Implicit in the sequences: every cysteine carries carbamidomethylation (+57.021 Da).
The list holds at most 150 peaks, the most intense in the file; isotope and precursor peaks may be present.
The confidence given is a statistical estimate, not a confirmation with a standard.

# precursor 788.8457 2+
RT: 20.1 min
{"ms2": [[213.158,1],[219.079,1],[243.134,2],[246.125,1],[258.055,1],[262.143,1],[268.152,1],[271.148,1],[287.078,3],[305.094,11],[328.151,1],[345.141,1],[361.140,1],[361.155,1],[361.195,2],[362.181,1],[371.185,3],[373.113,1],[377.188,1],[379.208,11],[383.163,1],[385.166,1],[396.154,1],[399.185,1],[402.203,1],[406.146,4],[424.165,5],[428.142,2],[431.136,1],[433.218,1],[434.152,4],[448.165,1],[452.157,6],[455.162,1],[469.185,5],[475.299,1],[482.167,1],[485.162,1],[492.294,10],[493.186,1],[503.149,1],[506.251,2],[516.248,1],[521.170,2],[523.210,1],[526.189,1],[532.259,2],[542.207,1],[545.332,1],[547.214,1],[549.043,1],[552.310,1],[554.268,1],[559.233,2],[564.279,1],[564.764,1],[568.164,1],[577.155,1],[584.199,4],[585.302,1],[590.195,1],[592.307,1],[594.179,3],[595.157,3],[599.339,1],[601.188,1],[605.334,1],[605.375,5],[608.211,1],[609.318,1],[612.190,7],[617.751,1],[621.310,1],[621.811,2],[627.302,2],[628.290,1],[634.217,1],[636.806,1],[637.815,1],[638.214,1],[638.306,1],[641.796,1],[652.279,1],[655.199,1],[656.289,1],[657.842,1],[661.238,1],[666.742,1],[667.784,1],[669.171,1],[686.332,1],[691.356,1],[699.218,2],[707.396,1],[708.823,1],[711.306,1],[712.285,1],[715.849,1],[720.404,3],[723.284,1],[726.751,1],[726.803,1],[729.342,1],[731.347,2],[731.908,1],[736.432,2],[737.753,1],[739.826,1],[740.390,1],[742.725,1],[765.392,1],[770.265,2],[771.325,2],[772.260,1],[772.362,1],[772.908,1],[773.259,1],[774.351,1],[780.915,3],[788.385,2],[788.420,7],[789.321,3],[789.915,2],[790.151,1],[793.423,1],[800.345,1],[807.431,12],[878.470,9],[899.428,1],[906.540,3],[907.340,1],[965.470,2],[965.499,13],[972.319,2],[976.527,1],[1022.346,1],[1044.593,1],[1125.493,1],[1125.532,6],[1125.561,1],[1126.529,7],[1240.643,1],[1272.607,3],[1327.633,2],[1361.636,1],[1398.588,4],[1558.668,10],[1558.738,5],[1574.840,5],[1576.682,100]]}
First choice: CGSFCSASDILGFR
Assignment confidence: near certain
Other possibilities: none
PTMs: only the fixed ones
Elemental formula: C66H101N19O22S2
Bond coverage: 10 of 13
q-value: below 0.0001
Precursor neutral mass: 1575.677 Da
Annotated peaks:
287.078,b3-H2O
305.094,b3
362.181,y3-NH3
379.208,y3
424.165,a4
434.152,b4-H2O
452.157,b4
482.167,SFCS internal
492.294,y4
554.268,y10-H2O++
584.199,a5
594.179,b5-H2O
605.375,y5
612.190,b5
628.290,y11-NH3++
636.806,y11++
699.218,b6
708.823,y13++
720.404,y6
770.265,b7
807.431,y7
878.470,y8
965.499,y9
972.319,b9
1125.532,y10
1126.529,y10 M+1
1272.607,y11
1576.682,prec

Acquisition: The sample under study is from Saccharomyces cerevisiae. enzyme=trypsin. Data were collected on timsTOF Pro.